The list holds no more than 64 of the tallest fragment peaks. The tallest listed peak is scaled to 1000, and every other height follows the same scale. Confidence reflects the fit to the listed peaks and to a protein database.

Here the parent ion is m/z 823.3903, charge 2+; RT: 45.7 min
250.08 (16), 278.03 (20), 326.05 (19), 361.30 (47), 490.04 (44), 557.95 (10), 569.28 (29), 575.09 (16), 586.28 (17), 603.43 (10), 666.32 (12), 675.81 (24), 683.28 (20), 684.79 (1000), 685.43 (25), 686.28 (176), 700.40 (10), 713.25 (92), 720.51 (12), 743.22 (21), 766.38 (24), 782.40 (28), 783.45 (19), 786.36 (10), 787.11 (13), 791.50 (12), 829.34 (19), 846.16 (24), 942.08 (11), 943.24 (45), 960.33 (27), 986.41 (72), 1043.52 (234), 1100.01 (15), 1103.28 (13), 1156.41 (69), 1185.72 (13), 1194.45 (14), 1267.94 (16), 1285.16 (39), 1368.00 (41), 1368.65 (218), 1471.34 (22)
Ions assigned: 278.03 -> b2, 361.30 -> y3, 675.81 -> y12-H2O^2, 684.79 -> y12^2, 686.28 -> y6, 766.38 -> y13^2, 782.40 -> y7-H2O, 846.16 -> b7, 943.24 -> b8-NH3, 960.33 -> b8, 986.41 -> y8, 1043.52 -> y9, 1368.65 -> y12, 1471.34 -> b13
Leading candidate: [+57.0215]-GYPDIGWNPVEGER
Certainty: medium, 80%
Neutral mass: 1644.766 Da

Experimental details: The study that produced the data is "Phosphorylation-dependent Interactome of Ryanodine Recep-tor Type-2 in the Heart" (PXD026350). Taxon: Mus musculus. Recorded for this sample: material: heart ventricle lysate. For digestion, trypsin was used. Acquisition: CID on LTQ Orbitrap Discovery. Fragment masses are of low resolution, good to about 0.5 m/z.